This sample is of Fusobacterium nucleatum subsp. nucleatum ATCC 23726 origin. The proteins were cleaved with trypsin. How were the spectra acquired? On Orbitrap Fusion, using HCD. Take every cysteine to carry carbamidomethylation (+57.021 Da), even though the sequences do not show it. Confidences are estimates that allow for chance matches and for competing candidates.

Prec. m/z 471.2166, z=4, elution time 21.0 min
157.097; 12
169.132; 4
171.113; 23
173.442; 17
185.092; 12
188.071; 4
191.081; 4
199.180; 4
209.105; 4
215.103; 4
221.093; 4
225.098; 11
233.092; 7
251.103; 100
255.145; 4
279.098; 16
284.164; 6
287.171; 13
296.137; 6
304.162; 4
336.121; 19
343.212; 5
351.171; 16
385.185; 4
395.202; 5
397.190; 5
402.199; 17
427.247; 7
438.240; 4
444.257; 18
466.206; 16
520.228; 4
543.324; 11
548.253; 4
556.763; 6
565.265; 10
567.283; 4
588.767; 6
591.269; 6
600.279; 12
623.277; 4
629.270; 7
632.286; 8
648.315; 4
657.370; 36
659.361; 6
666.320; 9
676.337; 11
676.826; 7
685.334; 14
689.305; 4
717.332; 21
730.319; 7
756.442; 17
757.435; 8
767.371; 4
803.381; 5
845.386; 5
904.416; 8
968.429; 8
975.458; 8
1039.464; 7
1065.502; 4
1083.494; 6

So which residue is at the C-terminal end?
The residue is lysine (K).

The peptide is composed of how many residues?
Residue count: 17.

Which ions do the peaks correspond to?
y3 +GM(ox)K at 351.17; y4 +N(deam) at 466.21; y5 +Y at 629.27; y6 +T at 730.32; y8 +TH at 968.43; y9 +A at 1039.46; y9(2+) at 520.23; y10(2+) +H at 588.77; y11(2+) +S at 632.29; y13(2+) +GL at 717.33; b2 +AV at 171.11; y6-CH4SO at 666.32; y7-CH4SO at 803.38; y11-H2O(2+) at 623.28; y13-CH4SO(2+) at 685.33

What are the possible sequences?
AVDYGLSHATHTYN(deam)GM(ox)K, 0.99

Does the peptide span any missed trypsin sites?
Count: 0.